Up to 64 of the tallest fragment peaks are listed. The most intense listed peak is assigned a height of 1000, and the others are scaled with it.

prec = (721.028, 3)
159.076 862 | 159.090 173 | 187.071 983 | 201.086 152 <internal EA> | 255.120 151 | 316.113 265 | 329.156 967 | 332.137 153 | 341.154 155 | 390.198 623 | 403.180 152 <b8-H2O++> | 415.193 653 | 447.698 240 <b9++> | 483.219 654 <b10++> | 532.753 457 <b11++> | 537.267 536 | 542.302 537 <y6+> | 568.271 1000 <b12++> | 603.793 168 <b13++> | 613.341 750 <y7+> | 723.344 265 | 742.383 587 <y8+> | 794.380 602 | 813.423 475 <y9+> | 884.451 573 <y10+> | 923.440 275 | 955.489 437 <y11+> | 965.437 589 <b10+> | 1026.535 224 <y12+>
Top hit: HPESEATAAAVAAAAAEAPAAGAR [good, 90%]
Modifications: none
Elemental formula: C90H145N29O33
Matched intensity: 51%
Bonds covered: 10 of 23
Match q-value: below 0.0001
Measured neutral mass: 2160.062 Da
Order not shown by the fragments: H1-A9, P19-R24

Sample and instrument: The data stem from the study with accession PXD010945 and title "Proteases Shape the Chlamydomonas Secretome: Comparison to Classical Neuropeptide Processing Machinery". Origin (species): Chlamydomonas reinhardtii. Peptides were produced with trypsin as the protease. Spectra from Orbitrap Fusion.